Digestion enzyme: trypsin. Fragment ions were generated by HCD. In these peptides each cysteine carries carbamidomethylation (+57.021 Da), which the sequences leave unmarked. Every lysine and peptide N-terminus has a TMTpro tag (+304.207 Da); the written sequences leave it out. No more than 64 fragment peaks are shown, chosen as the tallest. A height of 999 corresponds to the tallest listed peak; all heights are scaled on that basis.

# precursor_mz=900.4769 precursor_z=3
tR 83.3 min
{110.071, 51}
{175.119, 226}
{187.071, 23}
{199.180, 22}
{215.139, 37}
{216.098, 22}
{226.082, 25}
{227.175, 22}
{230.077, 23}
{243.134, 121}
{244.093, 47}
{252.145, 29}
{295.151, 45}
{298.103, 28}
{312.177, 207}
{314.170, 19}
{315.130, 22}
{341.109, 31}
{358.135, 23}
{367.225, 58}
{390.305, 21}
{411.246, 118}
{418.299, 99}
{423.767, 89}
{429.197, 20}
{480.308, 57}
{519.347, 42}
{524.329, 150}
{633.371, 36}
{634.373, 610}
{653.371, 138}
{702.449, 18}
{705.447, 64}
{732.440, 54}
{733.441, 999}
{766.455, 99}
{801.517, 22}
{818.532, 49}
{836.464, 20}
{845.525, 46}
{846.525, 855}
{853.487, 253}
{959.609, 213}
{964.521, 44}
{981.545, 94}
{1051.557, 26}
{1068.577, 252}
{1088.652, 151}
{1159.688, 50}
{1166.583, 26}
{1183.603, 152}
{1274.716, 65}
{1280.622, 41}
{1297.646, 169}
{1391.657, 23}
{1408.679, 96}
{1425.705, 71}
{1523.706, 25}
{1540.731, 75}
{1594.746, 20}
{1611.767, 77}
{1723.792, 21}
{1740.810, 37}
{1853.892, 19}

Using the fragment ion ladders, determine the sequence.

Since the precursor at m/z 900.4769 has charge 3+, its neutral mass is 2698.409 Da.

In the y series, reading runs from the C-terminus and begins at water plus a proton (19.018):
y1 175.119: +156.101 = R
y2 312.177: +137.058 = H
y3 411.246: +99.069 = V
y4 524.329: +113.083 = L/I
y5 653.371: +129.042 = E
y6 766.455: +113.084 = L/I
y7 853.487: +87.032 = S
y8 981.545: +128.058 = Q
y9 1068.577: +87.032 = S
y10 1183.603: +115.026 = D
y11 1297.646: +114.043 = N
y12 1425.705: +128.059 = Q
y13 1540.731: +115.026 = D
y14 1611.767: +71.036 = A
y15 1740.810: +129.043 = E
y16 1853.892: +113.082 = L/I
Remainder from the last y ion to MH+: 845.52 = an unread stretch

b ions, from the N-terminus, starting at a proton (1.007):
b1 418.299: +417.292 = L/I with the terminal +304.21
b2 519.347: +101.048 = T
b3 634.373: +115.026 = D
b4 733.441: +99.068 = V
b5 846.525: +113.084 = L/I
b6 959.609: +113.084 = L/I
b7 1088.652: +129.043 = E
b8 1159.688: +71.036 = A
b9 1274.716: +115.028 = D

LTDVILEADQNDSQSLELVHR matches; calculated mass 2698.410 Da. These steps cannot tell L from I.

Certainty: 99%
Interpreted peaks: {"175.119": "y1+", "312.177": "y2+", "411.246": "y3+", "524.329": "y4+", "653.371": "y5+", "766.455": "y6+", "853.487": "y7+", "981.545": "y8+", "1068.577": "y9+", "1183.603": "y10+", "1297.646": "y11+", "1425.705": "y12+", "1540.731": "y13+", "1611.767": "y14+", "1740.810": "y15+", "1853.892": "y16+", "418.299": "b1+", "519.347": "b2+", "634.373": "b3+", "733.441": "b4+", "846.525": "b5+", "959.609": "b6+", "1088.652": "b7+", "1159.688": "b8+", "1274.716": "b9+", "295.151": "y2-NH3+", "836.464": "y7-NH3+", "964.521": "y8-NH3+", "1051.557": "y9-NH3+", "1166.583": "y10-NH3+", "1280.622": "y11-NH3+", "1408.679": "y12-NH3+", "1523.706": "y13-NH3+", "1594.746": "y14-NH3+", "1723.792": "y15-NH3+", "390.305": "a1+", "705.447": "a4+", "818.532": "a5+", "187.071": "int AD", "199.180": "int IL-CO", "215.139": "int LE-CO", "216.098": "int SQ", "227.175": "int IL", "230.077": "int ND", "243.134": "int LE", "244.093": "int DQ", "314.170": "int LEA", "315.130": "int ADQ", "358.135": "int DQN", "429.197": "int LEAD", "110.071": "immonium H"}